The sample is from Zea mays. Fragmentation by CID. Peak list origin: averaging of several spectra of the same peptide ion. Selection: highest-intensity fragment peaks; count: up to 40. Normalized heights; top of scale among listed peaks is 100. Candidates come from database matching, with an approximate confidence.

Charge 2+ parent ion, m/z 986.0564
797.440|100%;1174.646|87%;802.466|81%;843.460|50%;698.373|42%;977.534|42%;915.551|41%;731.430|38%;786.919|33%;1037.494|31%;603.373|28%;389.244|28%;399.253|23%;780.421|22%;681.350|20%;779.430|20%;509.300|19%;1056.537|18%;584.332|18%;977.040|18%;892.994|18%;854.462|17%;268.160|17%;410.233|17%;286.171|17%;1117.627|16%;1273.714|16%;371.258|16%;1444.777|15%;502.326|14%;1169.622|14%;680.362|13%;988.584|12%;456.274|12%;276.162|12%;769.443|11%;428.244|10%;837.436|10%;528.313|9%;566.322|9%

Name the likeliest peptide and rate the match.
VSVIGAGNVGMAIAQTILTR 99%

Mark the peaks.
268.160 is b3-H2O, 276.162 is y2, 286.171 is b3, 371.258 is a4, 389.244 is y3, 399.253 is b4, 456.274 is b5, 502.326 is y4, 509.300 is b6-H2O, 566.322 is b7-H2O, 584.332 is b7, 603.373 is y5, 680.362 is b8-H2O, 681.350 is b8-NH3, 698.373 is b8, 731.430 is y6, 769.443 is a9, 779.430 is b9-H2O, 780.421 is b9-NH3, 786.919 is y16^2, 797.440 is b9, 802.466 is y7, 837.436 is b10-NH3, 843.460 is y17^2, 854.462 is b10, 892.994 is y18^2, 915.551 is y8, 977.040 is parent-H2O^2, 977.534 is parent-NH3^2, 1056.537 is b12, 1117.627 is y10, 1169.622 is b13, 1174.646 is y11, 1273.714 is y12, 1444.777 is y14

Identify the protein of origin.
L-lactate dehydrogenase (P29038), residues 44 to 63.

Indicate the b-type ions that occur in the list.
b3, b4, b5, b7, b8, b9, b10, b12 and b13.